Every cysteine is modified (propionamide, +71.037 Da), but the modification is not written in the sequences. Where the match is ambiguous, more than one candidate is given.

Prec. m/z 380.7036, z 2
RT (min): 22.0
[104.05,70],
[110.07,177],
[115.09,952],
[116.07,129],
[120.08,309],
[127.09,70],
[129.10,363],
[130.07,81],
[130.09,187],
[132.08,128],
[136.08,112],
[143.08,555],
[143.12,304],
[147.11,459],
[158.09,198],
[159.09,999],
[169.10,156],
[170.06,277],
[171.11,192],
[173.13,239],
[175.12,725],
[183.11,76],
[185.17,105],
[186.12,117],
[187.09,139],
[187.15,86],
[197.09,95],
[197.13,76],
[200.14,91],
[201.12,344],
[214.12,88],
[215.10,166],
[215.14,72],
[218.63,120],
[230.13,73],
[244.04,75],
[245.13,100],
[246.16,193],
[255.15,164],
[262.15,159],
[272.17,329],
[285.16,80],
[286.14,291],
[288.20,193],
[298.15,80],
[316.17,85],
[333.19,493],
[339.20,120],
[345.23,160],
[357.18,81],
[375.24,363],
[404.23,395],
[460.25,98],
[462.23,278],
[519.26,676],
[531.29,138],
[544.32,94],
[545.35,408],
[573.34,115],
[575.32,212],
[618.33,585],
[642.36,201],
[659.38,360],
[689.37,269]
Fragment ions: Imm-W = 159.09, a2 = 115.09, y4 = 519.26, y5 = 618.33, b2 = 143.08, y2 = 333.19, y1 = 147.11, y3 = 404.23, y1-H2O = 129.10, int AVD = 286.14, y6 = 689.37, y1-NH3 = 130.09, y2-NH3 = 316.17, b4 = 357.18
Top hit: AAVDAWK, probability 0.99
Modified residues: none; Monoisotopic mass: 759.3915 Da; Mass error: +1.5 ppm; Share of listed intensity explained: 42%; Bonds covered: 6 of 6; Measured neutral mass: 759.393 Da; Order not shown by the fragments: none

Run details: Proteolysis was carried out with trypsin. The instrument was Q Exactive.